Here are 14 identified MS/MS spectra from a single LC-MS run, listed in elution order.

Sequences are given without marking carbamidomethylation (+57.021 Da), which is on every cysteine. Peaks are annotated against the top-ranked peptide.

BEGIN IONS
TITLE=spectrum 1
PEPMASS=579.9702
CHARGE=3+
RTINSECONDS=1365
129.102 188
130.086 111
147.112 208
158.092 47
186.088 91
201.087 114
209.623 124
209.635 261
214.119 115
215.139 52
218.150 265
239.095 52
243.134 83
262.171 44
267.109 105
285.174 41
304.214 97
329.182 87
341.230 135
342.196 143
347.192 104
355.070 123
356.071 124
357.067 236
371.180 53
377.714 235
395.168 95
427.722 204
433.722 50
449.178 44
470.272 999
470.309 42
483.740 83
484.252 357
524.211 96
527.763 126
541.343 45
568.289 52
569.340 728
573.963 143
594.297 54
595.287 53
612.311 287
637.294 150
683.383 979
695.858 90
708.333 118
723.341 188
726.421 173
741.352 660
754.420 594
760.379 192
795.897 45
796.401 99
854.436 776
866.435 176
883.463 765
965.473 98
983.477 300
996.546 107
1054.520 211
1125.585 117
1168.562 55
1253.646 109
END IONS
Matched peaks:
mz,ion
147.112,y1 +K
218.150,y2 +A
347.192,y3 +E
484.252,y4 +H
612.311,y5 +Q
741.352,y6 +E
371.180,y6++
854.436,y7 +L
427.722,y7++
983.477,y8 +E
1054.520,y9 +A
527.763,y9++
1168.562,y10 +N
341.230,b3 +RLA
470.272,b4 +E
569.340,b5 +V
285.174,b5++
683.383,b6 +N
342.196,b6++
754.420,b7 +A
377.714,b7++
883.463,b8 +E
996.546,b9 +L
1125.585,b10 +E
1253.646,b11 +Q
695.858,b12++ +H
760.379,b13++ +E
795.897,b14++ +A
129.102,y1-H2O
130.086,y1-NH3
329.182,y3-H2O
594.297,y5-H2O
595.287,y5-NH3
723.341,y6-H2O
965.473,y8-H2O
866.435,b8-NH3
433.722,b8-NH3++
541.343,a5
726.421,a7
573.963,precursor-NH3+++
158.092,int(NA-CO)
186.088,int(NA)
201.087,int(AE)
214.119,int(VN)
215.139,int(EL-CO)
243.134,int(EL)
267.109,int(HE)
395.168,int(EQH)
524.211,int(EQHE)
796.401,b14++ isotope
Match: RLAEVNAELEQHEAK at M+1
Estimated probability: 0.99
Also possible: none in contention
Bonds covered: 12 of 14
Stretches of unproven order: R1-A3

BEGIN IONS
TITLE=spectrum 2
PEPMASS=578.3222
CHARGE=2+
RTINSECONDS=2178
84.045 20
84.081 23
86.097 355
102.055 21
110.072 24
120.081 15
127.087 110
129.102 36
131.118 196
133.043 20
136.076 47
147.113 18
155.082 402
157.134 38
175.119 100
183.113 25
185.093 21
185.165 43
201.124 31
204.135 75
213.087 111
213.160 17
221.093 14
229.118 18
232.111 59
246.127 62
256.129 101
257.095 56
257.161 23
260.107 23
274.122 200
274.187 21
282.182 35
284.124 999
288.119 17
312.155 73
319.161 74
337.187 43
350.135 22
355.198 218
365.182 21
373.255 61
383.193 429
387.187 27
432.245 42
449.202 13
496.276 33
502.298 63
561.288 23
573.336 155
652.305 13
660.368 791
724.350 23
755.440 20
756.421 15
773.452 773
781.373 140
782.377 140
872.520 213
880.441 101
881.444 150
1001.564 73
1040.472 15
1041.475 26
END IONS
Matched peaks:
mz,ion
175.119,y1 +R
274.187,y2 +V
373.255,y3 +V
502.298,y4 +E
573.336,y5 +A
660.368,y6 +S
773.452,y7 +I
872.520,y8 +V
1001.564,y9 +E
155.082,b2 +(+26.02)-AG
284.124,b3 +E
383.193,b4 +V
496.276,b5 +I
257.161,y2-NH3
755.440,y7-H2O
756.421,y7-NH3
365.182,b4-H2O
127.087,a2
256.129,a3
355.198,a4
183.113,int(IS-H2O)
185.165,int(VI-CO)
201.124,int(IS)
213.160,int(VI)
229.118,int(EV)
288.119,int(SAE)
387.187,int(SAEV)
84.045,immonium E-H2O
86.097,immonium L/I
102.055,immonium E
Match: (+26.02)-AGEVISAEVVR
Estimated probability: 0.85
Also possible: something unlisted 0.15
Bonds covered: 9 of 10
Stretches of unproven order: A1-G2

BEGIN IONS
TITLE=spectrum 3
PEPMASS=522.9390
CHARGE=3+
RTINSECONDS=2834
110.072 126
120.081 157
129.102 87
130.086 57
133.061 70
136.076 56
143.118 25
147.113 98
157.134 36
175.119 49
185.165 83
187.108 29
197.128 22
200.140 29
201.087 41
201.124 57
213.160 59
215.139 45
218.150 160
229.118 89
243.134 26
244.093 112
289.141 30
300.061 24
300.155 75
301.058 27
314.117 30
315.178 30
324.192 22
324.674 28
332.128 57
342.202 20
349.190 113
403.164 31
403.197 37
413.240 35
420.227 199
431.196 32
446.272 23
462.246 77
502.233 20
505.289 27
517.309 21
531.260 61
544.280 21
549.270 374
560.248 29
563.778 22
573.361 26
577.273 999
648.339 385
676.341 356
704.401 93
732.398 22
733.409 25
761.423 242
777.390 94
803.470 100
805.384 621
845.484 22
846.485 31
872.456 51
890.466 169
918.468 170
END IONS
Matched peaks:
mz,ion
147.113,y1 +K
218.150,y2 +A
349.190,y3 +M
420.227,y4 +A
549.270,y5 +E
648.339,y6 +V
324.674,y6++
761.423,y7 +L
890.466,y8 +E
315.178,b3 +RTG
462.246,b4 +F
577.273,b5 +D
289.141,b5++
676.341,b6 +V
805.384,b7 +E
403.197,b7++
918.468,b8 +L
129.102,y1-H2O
130.086,y1-NH3
200.140,y2-H2O
201.124,y2-NH3
531.260,y5-H2O
872.456,y8-H2O
560.248,b5-NH3
777.390,a7
185.165,int(LV-CO)
201.087,int(EA)
213.160,int(LV)
215.139,int(EL-CO)
229.118,int(VE)
243.134,int(EL)
300.155,int(VEA)
314.117,int(EAM-H2O)
324.192,int(VEL-H2O)
332.128,int(EAM)
342.202,int(VEL)
403.164,int(EAMA)
413.240,int(LVEA)
431.196,int(VEAM)
120.081,immonium F
Match: RTGFDVELVEAMAK at M+1
Estimated probability: 0.99
Also possible: none in contention
Bonds covered: 11 of 13
Stretches of unproven order: R1-G3

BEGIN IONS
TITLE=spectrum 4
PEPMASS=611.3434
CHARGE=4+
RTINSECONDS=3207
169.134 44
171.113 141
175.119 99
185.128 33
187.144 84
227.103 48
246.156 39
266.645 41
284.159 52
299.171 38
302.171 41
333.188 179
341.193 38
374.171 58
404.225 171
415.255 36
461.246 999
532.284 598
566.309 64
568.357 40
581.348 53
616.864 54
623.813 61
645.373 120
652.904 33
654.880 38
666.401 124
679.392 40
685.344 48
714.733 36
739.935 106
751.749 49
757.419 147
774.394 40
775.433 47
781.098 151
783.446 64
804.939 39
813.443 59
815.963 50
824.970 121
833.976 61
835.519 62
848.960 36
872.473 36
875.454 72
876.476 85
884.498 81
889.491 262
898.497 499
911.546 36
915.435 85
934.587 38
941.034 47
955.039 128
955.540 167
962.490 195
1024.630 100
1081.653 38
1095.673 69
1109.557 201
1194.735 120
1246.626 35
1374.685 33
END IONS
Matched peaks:
mz,ion
175.119,y1 +R
246.156,y2 +A
333.188,y3 +S
404.225,y4 +A
461.246,y5 +G
532.284,y6 +A
266.645,y6++
645.373,y7 +L
875.454,y9 +TE
962.490,y10 +S
1109.557,y11 +F
1246.626,y12 +H
623.813,y12++
714.733,y20+++
757.419,y21+++ +Q
781.098,y22+++ +A
171.113,b2 +VA
299.171,b3 +Q
568.357,b5 +LR
835.519,b8 +PGL
934.587,b9 +V
1081.653,b10 +F
1194.735,b11 +L
666.401,b12++ +H
739.935,b13++ +F
783.446,b14++ +S
833.976,b15++ +T
898.497,b16++ +E
955.039,b17++ +L
824.970,b15-H2O++
889.491,b16-H2O++
185.128,int(LA)
955.540,b17++ isotope
Match: VAQLRPGLVFLHFSTELAGASAR at M+2
Estimated probability: 0.99
Also possible: none in contention
Bonds covered: 19 of 22
Stretches of unproven order: L4-R5, P6-L8

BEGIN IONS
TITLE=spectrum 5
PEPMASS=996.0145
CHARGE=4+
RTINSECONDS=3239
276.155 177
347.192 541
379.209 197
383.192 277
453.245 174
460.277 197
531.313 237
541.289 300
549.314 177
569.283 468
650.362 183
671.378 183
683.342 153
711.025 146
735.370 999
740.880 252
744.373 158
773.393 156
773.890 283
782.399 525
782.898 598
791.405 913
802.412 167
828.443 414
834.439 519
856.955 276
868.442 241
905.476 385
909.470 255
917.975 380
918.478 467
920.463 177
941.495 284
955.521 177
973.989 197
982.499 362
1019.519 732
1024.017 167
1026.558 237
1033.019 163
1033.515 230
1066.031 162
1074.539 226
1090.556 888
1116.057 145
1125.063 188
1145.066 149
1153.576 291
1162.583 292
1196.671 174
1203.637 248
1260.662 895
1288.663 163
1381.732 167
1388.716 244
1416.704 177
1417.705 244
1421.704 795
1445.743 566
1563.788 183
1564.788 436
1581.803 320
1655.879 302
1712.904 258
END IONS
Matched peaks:
mz,ion
276.155,y2 +EK
347.192,y3 +A
460.277,y4 +L
531.313,y5 +A
735.370,y7 +GM(+15.99)
834.439,y8 +V
905.476,y9 +A
453.245,y9++
1019.519,y10 +N
1090.556,y11 +A
1203.637,y12 +L
1260.662,y13 +G
1388.716,y14 +Q
1445.743,y15 +G
1655.879,y17 +PL
828.443,y17++
1712.904,y18 +G
856.955,y18++
379.209,b3 +QLH
549.314,b5 +AV
650.362,b6 +T
941.495,b9 +PGH
740.880,b14++
1581.803,b15 +T
791.405,b15++
868.442,b17++ +PG
917.975,b18++ +V
982.499,b19++ +E
1033.019,b20++ +T
1162.583,b23++ +TTG
955.521,y10-CH4SO
1026.558,y11-CH4SO
1196.671,y13-CH4SO
1563.788,b15-H2O
1564.788,b15-NH3
782.399,b15-H2O++
782.898,b15-NH3++
909.470,b18-NH3++
973.989,b19-NH3++
1024.017,b20-H2O++
1074.539,b21-H2O++
1125.063,b22-H2O++
1153.576,b23-H2O++
383.192,int(PGVE)
918.478,b18++ isotope
1033.515,b20++ isotope
Match: QLHAVTPGHPEVDVTPGVETTTGPLGQGLANAVGM(+15.99)ALAEK at M+2
Estimated probability: 0.99
Also possible: none in contention
Bonds covered: 25 of 39
Stretches of unproven order: Q1-H3, A4-V5, P7-H9, P10-V14, P16-G17, P24-L25, G34-M35, E39-K40

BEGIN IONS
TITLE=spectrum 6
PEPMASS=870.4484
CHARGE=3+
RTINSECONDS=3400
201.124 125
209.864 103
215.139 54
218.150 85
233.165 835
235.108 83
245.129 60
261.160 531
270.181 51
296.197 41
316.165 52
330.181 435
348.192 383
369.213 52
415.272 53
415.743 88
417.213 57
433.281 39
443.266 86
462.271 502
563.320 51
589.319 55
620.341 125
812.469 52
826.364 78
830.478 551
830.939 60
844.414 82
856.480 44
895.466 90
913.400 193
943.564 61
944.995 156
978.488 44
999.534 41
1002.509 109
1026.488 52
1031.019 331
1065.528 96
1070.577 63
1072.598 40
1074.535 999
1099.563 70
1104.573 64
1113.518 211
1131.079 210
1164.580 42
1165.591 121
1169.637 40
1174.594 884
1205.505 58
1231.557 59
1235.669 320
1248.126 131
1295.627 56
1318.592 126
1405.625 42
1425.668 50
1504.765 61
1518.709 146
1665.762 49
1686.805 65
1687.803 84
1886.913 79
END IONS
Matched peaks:
mz,ion
218.150,y2 +AK
462.271,y4 +PF
563.320,y5 +T
620.341,y6 +G
830.478,y8 +PL
415.743,y8++
943.564,y9 +I
1072.598,y10 +E
1235.669,y11 +Y
1504.765,y14 +PGN(+0.98)
830.939,y15++ +R
895.466,y16++ +E
944.995,y17++ +V
1002.509,y18++ +D
1031.019,y19++ +G
1074.535,y20++ +S
1131.079,y21++ +I
1174.594,y22++ +S
1248.126,y23++ +F
261.160,b2 +IF
348.192,b3 +S
1104.573,b10
201.124,y2-NH3
812.469,y8-H2O
1165.591,y22-H2O++
330.181,b3-H2O
443.266,b4-H2O
1065.528,b20-NH3++
233.165,a2
235.108,int(FS)
245.129,int(PF)
316.165,int(PFA)
369.213,int(PLGT)
417.213,int(TPFA)
Match: IFSISGDVERPGN(+0.98)YEIPLGTPFAK at M+1
Estimated probability: 0.90
Also possible: none in contention
Bonds covered: 18 of 23
Stretches of unproven order: P11-N13, P17-L18, P21-F22, A23-K24

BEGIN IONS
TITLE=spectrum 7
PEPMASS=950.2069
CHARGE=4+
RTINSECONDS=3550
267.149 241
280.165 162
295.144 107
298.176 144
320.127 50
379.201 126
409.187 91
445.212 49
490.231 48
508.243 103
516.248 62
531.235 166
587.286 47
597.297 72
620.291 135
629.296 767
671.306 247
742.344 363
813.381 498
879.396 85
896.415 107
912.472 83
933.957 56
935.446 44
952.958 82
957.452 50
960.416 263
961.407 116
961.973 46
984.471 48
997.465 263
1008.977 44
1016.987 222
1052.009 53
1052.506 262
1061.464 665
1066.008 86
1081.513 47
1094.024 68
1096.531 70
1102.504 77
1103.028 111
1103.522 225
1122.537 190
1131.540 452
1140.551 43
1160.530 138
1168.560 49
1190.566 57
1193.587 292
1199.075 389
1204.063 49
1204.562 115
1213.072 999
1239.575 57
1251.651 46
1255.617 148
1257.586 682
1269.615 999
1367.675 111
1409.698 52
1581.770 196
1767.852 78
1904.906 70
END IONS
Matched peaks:
mz,ion
379.201,y3 +MTK
508.243,y4 +E
671.306,y5 +Y
742.344,y6 +A
813.381,y7 +A
960.416,y8 +M(+15.99)
1061.464,y9 +T
531.235,y9++
1160.530,y10 +V
1257.586,y11 +P
629.296,y11++
295.144,b2 +FF
409.187,b3 +N
912.472,b7
1251.651,b10 +PEI
1581.770,b13 +QSD
1767.852,b14 +W
1904.906,b15 +H
952.958,b15++
1016.987,b16++ +Q
1052.506,b17++ +A
1103.028,b18++ +T
1131.540,b19++ +G
1213.072,b20++ +Y
1269.615,b21++ +L
1367.675,b23++ +PV
1096.531,b28+++
490.231,y4-H2O
896.415,y8-CH4SO
997.465,y9-CH4SO
1193.587,y11-CH4SO
1239.575,y11-H2O
597.297,y11-CH4SO++
620.291,y11-H2O++
1094.024,b18-H2O++
1122.537,b19-H2O++
1204.063,b20-H2O++
1204.562,b20-NH3++
267.149,a2
280.165,int(PVT-H2O)
298.176,int(PVT)
320.127,int(TM(+15.99)A)
445.212,int(PVTM(+15.99))
516.248,int(PVTM(+15.99)A)
587.286,int(PVTM(+15.99)AA)
1103.522,b18++ isotope
Match: FFNFLSRPEIQSDWHQATGYLPVTM(+15.99)AAYEMTK at M+3
Estimated probability: 0.99
Also possible: none in contention
Bonds covered: 21 of 31
Stretches of unproven order: F4-R7, P8-I10, Q11-D13, M30-K32

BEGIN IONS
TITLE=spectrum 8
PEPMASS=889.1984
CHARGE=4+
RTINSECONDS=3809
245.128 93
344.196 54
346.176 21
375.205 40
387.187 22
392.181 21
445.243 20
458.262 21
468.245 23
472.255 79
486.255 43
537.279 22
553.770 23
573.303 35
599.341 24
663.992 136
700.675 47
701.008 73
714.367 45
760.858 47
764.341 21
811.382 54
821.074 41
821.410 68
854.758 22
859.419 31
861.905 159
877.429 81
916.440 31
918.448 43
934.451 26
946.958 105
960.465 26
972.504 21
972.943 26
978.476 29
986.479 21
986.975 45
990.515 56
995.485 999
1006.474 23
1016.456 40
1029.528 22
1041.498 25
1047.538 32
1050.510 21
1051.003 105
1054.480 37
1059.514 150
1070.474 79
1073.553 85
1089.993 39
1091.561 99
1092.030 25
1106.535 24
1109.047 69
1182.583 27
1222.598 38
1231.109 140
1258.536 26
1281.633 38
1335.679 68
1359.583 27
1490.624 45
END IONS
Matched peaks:
mz,ion
1106.535,y8
553.770,y8++
760.858,y12++
811.382,y13++ +T
861.905,y14++ +T
918.448,y15++ +I
946.958,y16++ +G
995.485,y17++ +P
663.992,y17+++
1059.514,y18++ +Q
1109.047,y19++ +V
1182.583,y20++ +F
1231.109,y21++ +P
821.074,y21+++
1281.633,y22++ +T
854.758,y22+++
387.187,b4
486.255,b5 +V
599.341,b6 +L
714.367,b7 +D
877.429,b8 +Y
990.515,b9 +I
1091.561,b10 +T
1335.679,b12 +PF
986.479,y17-H2O++
986.975,y17-NH3++
1050.510,y18-H2O++
1051.003,y18-NH3++
1222.598,y21-NH3++
468.245,b5-H2O
859.419,b8-H2O
972.504,b9-H2O
1073.553,b10-H2O
458.262,a5
245.128,int(PF)
344.196,int(PFV)
346.176,int(TPF)
375.205,int(FVQ)
392.181,int(LDY)
445.243,int(TPFV)
472.255,int(PFVQ)
821.410,y21+++ isotope
Match: LGSEVLDYITPFVQPGITTGEIDRLCHAYMR at M+2
Estimated probability: 0.99
Also possible: none in contention
Bonds covered: 17 of 30
Stretches of unproven order: L1-E4, G20-D23, R24-R31

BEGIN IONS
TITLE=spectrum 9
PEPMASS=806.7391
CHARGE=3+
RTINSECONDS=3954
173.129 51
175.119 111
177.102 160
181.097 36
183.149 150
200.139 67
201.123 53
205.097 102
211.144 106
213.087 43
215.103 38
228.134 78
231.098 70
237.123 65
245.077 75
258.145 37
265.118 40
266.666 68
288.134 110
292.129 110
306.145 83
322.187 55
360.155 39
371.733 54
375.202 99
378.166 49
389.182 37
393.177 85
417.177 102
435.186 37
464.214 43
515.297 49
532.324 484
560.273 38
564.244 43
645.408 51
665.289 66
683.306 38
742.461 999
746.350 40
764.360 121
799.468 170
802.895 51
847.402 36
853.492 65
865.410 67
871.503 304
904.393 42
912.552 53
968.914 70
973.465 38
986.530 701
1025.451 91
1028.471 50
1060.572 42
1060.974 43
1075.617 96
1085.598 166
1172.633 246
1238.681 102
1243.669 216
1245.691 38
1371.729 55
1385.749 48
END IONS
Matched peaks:
mz,ion
175.119,y1 +R
322.187,y2 +F
532.324,y4 +PL
266.666,y4++
645.408,y5 +L
742.461,y6 +P
371.733,y6++
871.503,y7 +E
986.530,y8 +D
1085.598,y9 +V
1172.633,y10 +S
1243.669,y11 +A
1371.729,y12 +Q
205.097,b2 +GF
306.145,b3 +T
435.186,b4 +E
683.306,b6 +FT
515.297,y4-NH3
853.492,y7-H2O
288.134,b3-H2O
417.177,b4-H2O
564.244,b5-H2O
665.289,b6-H2O
764.360,b7-H2O
865.410,b8-H2O
1028.471,b9-H2O
177.102,a2
173.129,int(TV-CO)
183.149,int(PL-CO)
201.123,int(TV)
211.144,int(PL)
213.087,int(TE-H2O)
215.103,int(VD)
231.098,int(TE)
237.123,int(TY-CO)
245.077,int(DE)
258.145,int(ASV)
265.118,int(TY)
292.129,int(YQ)
360.155,int(FTE-H2O)
378.166,int(FTE)
393.177,int(TYQ)
464.214,int(TYQA)
Match: GFTEFTVTYQASVDEPLPLFR at M+1
Estimated probability: 0.99
Also possible: none in contention
Bonds covered: 15 of 20
Stretches of unproven order: G1-F2, F5-T6, V7-Y9, P18-L19

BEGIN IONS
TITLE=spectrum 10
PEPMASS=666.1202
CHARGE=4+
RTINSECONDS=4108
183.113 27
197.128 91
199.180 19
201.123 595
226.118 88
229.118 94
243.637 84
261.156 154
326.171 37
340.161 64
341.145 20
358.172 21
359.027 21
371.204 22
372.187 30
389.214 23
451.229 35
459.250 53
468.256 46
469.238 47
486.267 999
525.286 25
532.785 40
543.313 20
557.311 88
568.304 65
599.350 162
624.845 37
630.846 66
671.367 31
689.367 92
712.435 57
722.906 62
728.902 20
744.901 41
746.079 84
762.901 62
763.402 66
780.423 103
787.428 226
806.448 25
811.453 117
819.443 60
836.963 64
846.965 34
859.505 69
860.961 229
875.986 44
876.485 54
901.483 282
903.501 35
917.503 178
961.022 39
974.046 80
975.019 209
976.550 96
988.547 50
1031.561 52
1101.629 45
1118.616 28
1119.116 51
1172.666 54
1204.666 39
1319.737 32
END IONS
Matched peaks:
mz,ion
261.156,y2 +NK
389.214,y3 +Q
486.267,y4 +P
243.637,y4++
599.350,y5 +I
712.435,y6 +L
859.505,y7 +F
988.547,y8 +E
1101.629,y9 +L
1172.666,y10 +A
1319.737,y11 +F
728.902,y12++ +H
1118.616,y20++
746.079,y20+++
811.453,y22+++ +PV
229.118,b2 +DL
326.171,b3 +P
1204.666,b12
671.367,b13++ +H
744.901,b14++ +F
780.423,b15++ +A
836.963,b16++ +L
901.483,b17++ +E
975.019,b18++ +F
1031.561,b19++ +L
371.204,y3-H2O
372.187,y3-NH3
468.256,y4-H2O
469.238,y4-NH3
201.123,a2
197.128,int(PV)
226.118,int(PQ)
340.161,int(PQN)
1119.116,y20++ isotope
Match: DLPVPGRDLAGIHFALEFLIPQNK at M+1
Estimated probability: 0.99
Also possible: none in contention
Bonds covered: 14 of 23
Stretches of unproven order: D1-L2, P5-I12, N23-K24

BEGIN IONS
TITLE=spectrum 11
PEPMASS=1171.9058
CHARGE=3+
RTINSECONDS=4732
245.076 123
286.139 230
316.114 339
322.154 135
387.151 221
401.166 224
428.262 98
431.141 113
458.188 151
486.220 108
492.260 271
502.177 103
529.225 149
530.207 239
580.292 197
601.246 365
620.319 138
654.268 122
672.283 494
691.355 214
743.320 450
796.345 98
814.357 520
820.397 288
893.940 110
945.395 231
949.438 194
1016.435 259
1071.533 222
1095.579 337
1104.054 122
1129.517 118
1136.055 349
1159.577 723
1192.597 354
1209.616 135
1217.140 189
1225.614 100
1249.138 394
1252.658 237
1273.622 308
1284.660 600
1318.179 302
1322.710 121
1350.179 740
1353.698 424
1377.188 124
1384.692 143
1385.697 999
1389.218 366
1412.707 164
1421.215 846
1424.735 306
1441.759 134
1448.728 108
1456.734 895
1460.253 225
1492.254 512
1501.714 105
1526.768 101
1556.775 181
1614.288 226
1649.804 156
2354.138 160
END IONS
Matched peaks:
mz,ion
322.154,y2 +M(+15.99)R
492.260,y4 +GI
620.319,y5 +Q
691.355,y6 +A
820.397,y7 +E
949.438,y8 +E
1159.577,y10 +PL
580.292,y10++
1273.622,y11 +N
893.940,y15++
1071.533,y18++ +NIQ
1136.055,y19++ +E
1192.597,y20++ +I
1249.138,y21++ +L
1284.660,y22++ +A
1350.179,y23++ +M
1385.697,y24++ +A
1421.215,y25++ +A
1456.734,y26++ +A
1492.254,y27++ +A
1556.775,y28++ +E
1614.288,y29++ +D
1649.804,y30++ +A
286.139,b3 +DVA
401.166,b4 +D
530.207,b5 +E
601.246,b6 +A
672.283,b7 +A
743.320,b8 +A
814.357,b9 +A
945.395,b10 +M
1016.435,b11 +A
1129.517,b12 +L
2354.138,b22
428.262,y4-CH4SO
1095.579,y10-CH4SO
1209.616,y11-CH4SO
1322.710,y12-CH4SO
1104.054,y19-CH4SO++
1217.140,y21-CH4SO++
1252.658,y22-CH4SO++
1318.179,y23-CH4SO++
1353.698,y24-CH4SO++
1377.188,y24-NH3++
1389.218,y25-CH4SO++
1412.707,y25-NH3++
1424.735,y26-CH4SO++
1460.253,y27-CH4SO++
654.268,b7-H2O
796.345,b9-H2O
245.076,int(DE)
316.114,int(ADE)
387.151,int(ADEA)
458.188,int(EEAQ)
Match: DVADEAAAAMALIENIQREDLNPLEEAQGIM(+15.99)R at M+1
Estimated probability: 0.99
Also possible: none in contention
Bonds covered: 22 of 31
Stretches of unproven order: D1-V2, N15-Q17, R18-L21, P23-L24, G29-I30, M31-R32

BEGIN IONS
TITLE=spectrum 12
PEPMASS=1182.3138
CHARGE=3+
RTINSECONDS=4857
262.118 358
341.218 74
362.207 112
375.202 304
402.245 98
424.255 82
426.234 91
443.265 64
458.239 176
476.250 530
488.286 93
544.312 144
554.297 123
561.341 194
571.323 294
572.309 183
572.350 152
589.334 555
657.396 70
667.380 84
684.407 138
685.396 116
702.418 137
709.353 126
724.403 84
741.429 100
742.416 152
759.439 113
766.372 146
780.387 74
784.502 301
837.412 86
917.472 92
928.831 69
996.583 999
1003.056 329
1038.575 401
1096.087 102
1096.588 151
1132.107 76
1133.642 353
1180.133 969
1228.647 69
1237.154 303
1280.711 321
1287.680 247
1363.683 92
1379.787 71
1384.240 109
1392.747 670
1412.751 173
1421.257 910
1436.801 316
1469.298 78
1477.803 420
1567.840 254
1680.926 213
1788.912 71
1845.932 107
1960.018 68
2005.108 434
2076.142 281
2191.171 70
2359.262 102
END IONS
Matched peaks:
mz,ion
402.245,y3 +QVR
572.350,y5 +GI
784.502,y7 +LV
996.583,y9 +PD
1133.642,y10 +H
1280.711,y11 +F
1379.787,y12 +V
1436.801,y13 +G
1567.840,y14 +M
1680.926,y15 +L
2005.108,y18 +PNI
1003.056,y18++
2076.142,y19 +A
1038.575,y19++
2191.171,y20 +D
1096.087,y20++
2359.262,y22 +PA
1180.133,y22++
1237.154,y23++ +N
1287.680,y24++ +T
1392.747,y26++ +PL
1421.257,y27++ +G
1477.803,y28++ +L
362.207,b3 +TIF
476.250,b4 +N
589.334,b5 +I
702.418,b6 +L
759.439,b7 +G
1228.647,y23-NH3++
1384.240,y26-NH3++
1412.751,y27-NH3++
1469.298,y28-NH3++
458.239,b4-H2O
571.323,b5-H2O
572.309,b5-NH3
684.407,b6-H2O
685.396,b6-NH3
741.429,b7-H2O
742.416,b7-NH3
561.341,a5
262.118,int(FN)
341.218,int(NIL)
375.202,int(IFN)
426.234,int(PLTN)
488.286,int(IFNI)
1096.588,y20++ isotope
Match: TIFNILGPLTNPADAPNILMGVFHPDLVGIQVR at M+2
Estimated probability: 0.99
Also possible: none in contention
Bonds covered: 21 of 32
Stretches of unproven order: T1-F3, P8-L9, P12-A13, P16-I18, P25-D26, L27-V28, G29-I30, Q31-R33

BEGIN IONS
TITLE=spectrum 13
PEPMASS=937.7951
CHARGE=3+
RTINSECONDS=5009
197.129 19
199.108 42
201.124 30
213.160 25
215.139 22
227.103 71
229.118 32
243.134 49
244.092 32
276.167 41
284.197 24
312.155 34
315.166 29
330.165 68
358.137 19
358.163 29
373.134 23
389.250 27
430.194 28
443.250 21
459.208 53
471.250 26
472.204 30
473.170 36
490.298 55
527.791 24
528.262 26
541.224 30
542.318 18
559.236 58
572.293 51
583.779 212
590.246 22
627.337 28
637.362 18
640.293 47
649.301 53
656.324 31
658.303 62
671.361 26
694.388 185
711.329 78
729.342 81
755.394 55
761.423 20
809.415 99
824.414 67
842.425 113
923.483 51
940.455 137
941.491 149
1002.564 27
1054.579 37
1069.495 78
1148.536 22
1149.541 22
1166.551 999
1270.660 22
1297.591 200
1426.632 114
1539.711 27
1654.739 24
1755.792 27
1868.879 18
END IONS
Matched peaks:
mz,ion
276.167,y2 +TR
389.250,y3 +L
490.298,y4 +T
637.362,y5 +F
694.388,y6 +G
809.415,y7 +D
940.455,y8 +M
1069.495,y9 +E
1166.551,y10 +P
583.779,y10++
1297.591,y11 +M
649.301,y11++
1426.632,y12 +E
1539.711,y13 +L
1654.739,y14 +D
1755.792,y15 +T
1868.879,y16 +L
315.166,b3 +SVQ
430.194,b4 +D
559.236,b5 +E
658.303,b6 +V
729.342,b7 +A
842.425,b8 +L
941.491,b9 +V
1054.579,b10 +L
1270.660,b12 +TD
1148.536,y10-H2O
541.224,b5-H2O
640.293,b6-H2O
711.329,b7-H2O
824.414,b8-H2O
923.483,b9-H2O
197.129,int(LT-H2O)
199.108,int(PE-CO)
201.124,int(EV-CO)
213.160,int(LV)
215.139,int(LT)
227.103,int(PE)
229.118,int(EV)
243.134,int(LE)
244.092,int(QD)
284.197,int(VAL)
312.155,int(LTD-H2O)
330.165,int(LTD)
358.163,int(DLE)
373.134,int(QDE)
443.250,int(LTDL)
459.208,int(TDLE)
472.204,int(VQDE)
473.170,int(PEMD)
1149.541,y10-H2O isotope
Match: SVQDEVALVLTDLEMPEMDGFTLTR at M+2
Estimated probability: 0.99
Also possible: none in contention
Bonds covered: 21 of 24
Stretches of unproven order: S1-Q3, T24-R25

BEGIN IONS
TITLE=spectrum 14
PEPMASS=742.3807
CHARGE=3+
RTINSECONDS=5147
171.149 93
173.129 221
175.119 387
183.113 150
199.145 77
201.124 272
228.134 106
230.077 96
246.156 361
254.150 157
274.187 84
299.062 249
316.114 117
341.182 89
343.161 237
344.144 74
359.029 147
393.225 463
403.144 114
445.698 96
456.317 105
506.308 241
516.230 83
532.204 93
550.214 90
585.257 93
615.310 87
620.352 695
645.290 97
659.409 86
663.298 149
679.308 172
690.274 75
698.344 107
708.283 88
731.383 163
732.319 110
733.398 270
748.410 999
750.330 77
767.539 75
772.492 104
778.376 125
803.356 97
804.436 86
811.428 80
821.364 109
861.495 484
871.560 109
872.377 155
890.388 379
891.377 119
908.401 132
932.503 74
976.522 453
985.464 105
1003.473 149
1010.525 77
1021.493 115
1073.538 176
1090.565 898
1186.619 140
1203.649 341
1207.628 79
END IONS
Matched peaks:
mz,ion
175.119,y1 +R
246.156,y2 +A
393.225,y3 +F
506.308,y4 +L
620.352,y5 +N
748.410,y6 +Q
861.495,y7 +L
976.522,y8 +D
1090.565,y9 +N
1203.649,y10 +L
201.124,b2 +LS
516.230,b5 +AED
663.298,b6 +F
750.330,b7 +S
821.364,b8 +A
908.401,b9 +S
1021.493,b10 +I
731.383,y6-NH3
1073.538,y9-NH3
1186.619,y10-NH3
183.113,b2-H2O
254.150,b3-H2O
645.290,b6-H2O
732.319,b7-H2O
803.356,b8-H2O
890.388,b9-H2O
1003.473,b10-H2O
173.129,a2
228.134,int(LN)
230.077,int(ND)
316.114,int(AED)
343.161,int(LND)
403.144,int(SAED)
Match: LSAEDFSASILNDLQNLFAR at M+1
Estimated probability: 0.99
Also possible: none in contention
Bonds covered: 16 of 19
Stretches of unproven order: L1-S2, A3-D5

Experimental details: organism=Cupriavidus necator H16. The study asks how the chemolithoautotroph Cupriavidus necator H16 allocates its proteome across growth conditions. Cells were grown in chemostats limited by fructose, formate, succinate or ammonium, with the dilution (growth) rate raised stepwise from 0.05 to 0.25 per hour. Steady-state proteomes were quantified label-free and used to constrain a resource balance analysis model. Bead-beating lysis in urea/TEAB, DTT reduction, chloroacetamide alkylation, Lys-C and trypsin digestion, SPE cleanup; nanoLC C18 (50 cm) 90 min gradient on Q Exactive HF, data-dependent top-8 acquisition, label-free. Conditions of this sample: strain: H16 (DSM 428); genome: GCA_000009285.2; material: whole cells; setting: chemostat steady state; medium: minimal medium, ammonium limitation (fructose carbon source); dilution rate: 0.20 per hour. Enzyme: trypsin. Spectra from Q Exactive HF, fragmentation method HCD.